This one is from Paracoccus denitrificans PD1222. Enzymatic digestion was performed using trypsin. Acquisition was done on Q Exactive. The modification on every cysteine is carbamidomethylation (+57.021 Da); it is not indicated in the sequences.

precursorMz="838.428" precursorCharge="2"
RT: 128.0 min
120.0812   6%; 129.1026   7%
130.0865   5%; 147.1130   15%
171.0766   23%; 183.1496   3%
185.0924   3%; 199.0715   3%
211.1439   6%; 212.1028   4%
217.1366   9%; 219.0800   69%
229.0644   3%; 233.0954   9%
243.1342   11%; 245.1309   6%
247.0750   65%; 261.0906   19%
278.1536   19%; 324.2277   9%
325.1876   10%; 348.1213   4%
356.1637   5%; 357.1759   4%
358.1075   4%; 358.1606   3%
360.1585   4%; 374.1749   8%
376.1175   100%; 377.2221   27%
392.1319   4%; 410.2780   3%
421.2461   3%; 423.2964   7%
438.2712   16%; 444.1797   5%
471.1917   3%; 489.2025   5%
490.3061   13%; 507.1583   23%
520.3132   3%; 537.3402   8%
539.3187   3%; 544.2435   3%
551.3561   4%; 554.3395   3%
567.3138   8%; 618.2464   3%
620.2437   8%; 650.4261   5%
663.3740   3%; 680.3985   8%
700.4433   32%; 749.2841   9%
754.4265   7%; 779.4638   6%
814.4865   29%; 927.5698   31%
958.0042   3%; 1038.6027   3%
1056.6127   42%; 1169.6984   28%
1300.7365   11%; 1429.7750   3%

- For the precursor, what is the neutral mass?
  The neutral mass is 1674.841 Da, from (m/z − 1.00728) × 2.

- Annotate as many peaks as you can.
  147.11 (y1 +K), 278.15 (y2 +M), 377.22 (y3 +V), 490.31 (y4 +I), 700.44 (y6 +PL), 814.49 (y7 +N), 927.57 (y8 +I), 1056.61 (y9 +E), 1169.70 (y10 +L), 1300.74 (y11 +M), 1429.78 (y12 +E), 247.08 (b2 +DM), 376.12 (b3 +E), 507.16 (b4 +M), 620.24 (b5 +L), 749.28 (b6 +E), 129.10 (y1-H2O), 130.09 (y1-NH3), 1038.60 (y9-H2O), 229.06 (b2-H2O), 358.11 (b3-H2O), 219.08 (a2), 348.12 (a3), 183.15 (internal-PL-CO), 211.14 (internal-PL), 212.10 (internal-NP), 217.14 (internal-ML-CO), 233.10 (internal-ME-CO), 243.13 (internal-LE), 245.13 (internal-ML), 261.09 (internal-ME), 324.23 (internal-PLI), 325.19 (internal-INP), 356.16 (internal-EML-H2O), 357.18 (internal-EIN), 374.17 (internal-EML), 392.13 (internal-MEM), 423.30 (internal-PLIV), 438.27 (internal-INPL), 554.34 (internal-PLIVM)

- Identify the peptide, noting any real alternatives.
  DMEMLEINPLIVMK
How sure: secure, 99%

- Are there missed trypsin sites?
  No missed sites.

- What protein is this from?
  Succinate--CoA ligase [ADP-forming] subunit beta (sucC, A1AZH7), residues 202 to 215.